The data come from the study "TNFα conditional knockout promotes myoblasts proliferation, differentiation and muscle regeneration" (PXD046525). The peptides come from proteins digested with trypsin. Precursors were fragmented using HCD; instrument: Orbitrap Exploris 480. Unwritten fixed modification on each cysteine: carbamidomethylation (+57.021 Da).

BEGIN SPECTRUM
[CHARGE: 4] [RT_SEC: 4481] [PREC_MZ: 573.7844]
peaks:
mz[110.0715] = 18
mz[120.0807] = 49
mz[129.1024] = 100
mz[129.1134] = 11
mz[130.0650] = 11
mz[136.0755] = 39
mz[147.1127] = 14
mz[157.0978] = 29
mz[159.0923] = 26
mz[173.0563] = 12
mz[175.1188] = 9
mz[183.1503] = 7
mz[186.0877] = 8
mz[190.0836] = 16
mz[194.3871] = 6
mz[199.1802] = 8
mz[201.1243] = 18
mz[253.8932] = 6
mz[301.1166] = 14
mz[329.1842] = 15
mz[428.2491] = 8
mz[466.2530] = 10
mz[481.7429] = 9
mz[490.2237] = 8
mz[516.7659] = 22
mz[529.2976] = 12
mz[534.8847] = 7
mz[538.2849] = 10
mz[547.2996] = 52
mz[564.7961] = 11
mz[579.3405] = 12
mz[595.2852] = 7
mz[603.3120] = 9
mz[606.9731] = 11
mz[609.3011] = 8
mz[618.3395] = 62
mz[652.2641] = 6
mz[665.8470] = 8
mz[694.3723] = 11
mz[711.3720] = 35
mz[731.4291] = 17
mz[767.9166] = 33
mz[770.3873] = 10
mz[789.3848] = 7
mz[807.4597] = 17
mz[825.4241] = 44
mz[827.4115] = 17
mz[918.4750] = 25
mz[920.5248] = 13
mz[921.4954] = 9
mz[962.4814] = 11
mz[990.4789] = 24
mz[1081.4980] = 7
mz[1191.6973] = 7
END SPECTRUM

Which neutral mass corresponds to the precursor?
Subtract 1.00728 from the m/z and multiply the result by 4: 2291.108 Da.

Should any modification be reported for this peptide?
No modifications to list.

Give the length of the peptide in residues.
Length: 20 residues.

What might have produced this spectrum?
GVDGQWDLSNYHLLDLGRPH
Posterior probability: 99%

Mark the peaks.
129.1024 → a2
825.4241 → y14(2+)
136.0755 → imm(Y)
711.3720 → y12(2+)
767.9166 → y13(2+)
157.0978 → b2
159.0923 → imm(W)
918.4750 → y15(2+)
201.1243 → internal LS
110.0715 → imm(H)
807.4597 → y7
301.1166 → internal DGQ
920.5248 → y8
529.2976 → y9(2+)
173.0563 → internal DG
579.3405 → y5
694.3723 → y6
129.1134 → imm(R)
466.2530 → y4
186.0877 → internal GQ

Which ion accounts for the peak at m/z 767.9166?
m/z 767.9166 represents y13(2+), namely the last 13 residues (LSNYHLLDLGRPH), charge 2+.

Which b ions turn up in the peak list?
b2.